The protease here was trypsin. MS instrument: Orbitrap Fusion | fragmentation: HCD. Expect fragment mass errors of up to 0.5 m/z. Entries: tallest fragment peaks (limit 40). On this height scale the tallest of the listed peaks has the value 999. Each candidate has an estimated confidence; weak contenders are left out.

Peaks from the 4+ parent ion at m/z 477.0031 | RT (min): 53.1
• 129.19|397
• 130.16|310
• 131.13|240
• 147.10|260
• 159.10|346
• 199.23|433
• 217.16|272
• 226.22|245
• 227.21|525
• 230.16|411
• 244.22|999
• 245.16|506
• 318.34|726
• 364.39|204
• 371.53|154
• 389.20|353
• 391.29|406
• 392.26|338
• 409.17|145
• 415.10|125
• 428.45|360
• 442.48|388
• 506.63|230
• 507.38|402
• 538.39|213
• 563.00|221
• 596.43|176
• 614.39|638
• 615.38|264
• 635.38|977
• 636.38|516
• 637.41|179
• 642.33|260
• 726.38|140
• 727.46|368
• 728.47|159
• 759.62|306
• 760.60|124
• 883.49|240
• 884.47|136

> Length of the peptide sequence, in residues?
Number of residues: 16.

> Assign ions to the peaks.
147.10 y1
244.22 y2
391.29 y3
538.39 y4
635.38 y5
318.34 y5++
759.62 y12++
506.63 y12+++
230.16 b2
129.19 y1-H2O
226.22 y2-H2O
159.10 imm(W)
636.38 y5 isotope

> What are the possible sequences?
TQSAPDKDKWLPFFPK
Posterior probability: 99%

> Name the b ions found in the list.
b2.

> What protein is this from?
Rho guanine nucleotide exchange factor 11 (Arhgef11, Q68FM7), residues 539 to 554.